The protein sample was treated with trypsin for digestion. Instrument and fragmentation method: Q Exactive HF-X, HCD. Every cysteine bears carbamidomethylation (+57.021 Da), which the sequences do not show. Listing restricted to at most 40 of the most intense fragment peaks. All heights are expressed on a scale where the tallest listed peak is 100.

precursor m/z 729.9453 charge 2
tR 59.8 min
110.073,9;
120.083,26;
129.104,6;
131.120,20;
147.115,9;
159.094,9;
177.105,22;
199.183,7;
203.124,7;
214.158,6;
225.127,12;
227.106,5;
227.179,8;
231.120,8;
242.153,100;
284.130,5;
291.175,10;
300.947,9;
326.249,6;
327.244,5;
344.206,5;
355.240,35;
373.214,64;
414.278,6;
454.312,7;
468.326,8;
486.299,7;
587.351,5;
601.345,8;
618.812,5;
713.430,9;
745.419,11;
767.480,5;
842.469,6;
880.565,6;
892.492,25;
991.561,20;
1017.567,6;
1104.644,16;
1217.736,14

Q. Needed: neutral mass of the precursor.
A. The value is 1457.876 Da, the product of (m/z − 1.00728) and 2.

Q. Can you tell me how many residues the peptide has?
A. Residue count: 13.

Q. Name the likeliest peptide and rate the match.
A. LQILVFSATIPEK
Probability: 99%

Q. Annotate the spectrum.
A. 120.083 F immonium | 129.104 y1-H2O | 147.115 y1 | 199.183 IL-CO internal | 214.158 a2 | 225.127 b2-NH3 | 227.106 PE internal | 227.179 IL internal | 242.153 b2 | 326.249 ILV internal | 327.244 a3 | 355.240 b3 | 373.214 y3 | 454.312 QILV internal | 468.326 b4 | 486.299 y4 | 587.351 y5 | 745.419 y7 | 892.492 y8 | 991.561 y9 | 1104.644 y10 | 1217.736 y11

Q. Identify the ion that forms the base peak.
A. The ion observed at m/z 242.153 is b2. It represents the first 2 residues (LQ), charge 1+.

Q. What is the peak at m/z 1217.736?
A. That peak, m/z 1217.736, is y11: the last 11 residues (ILVFSATIPEK), charge 1+.

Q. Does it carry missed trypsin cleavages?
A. Missed sites: 0.

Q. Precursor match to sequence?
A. The error is +18.3 ppm relative to the theoretical m/z of 729.9320.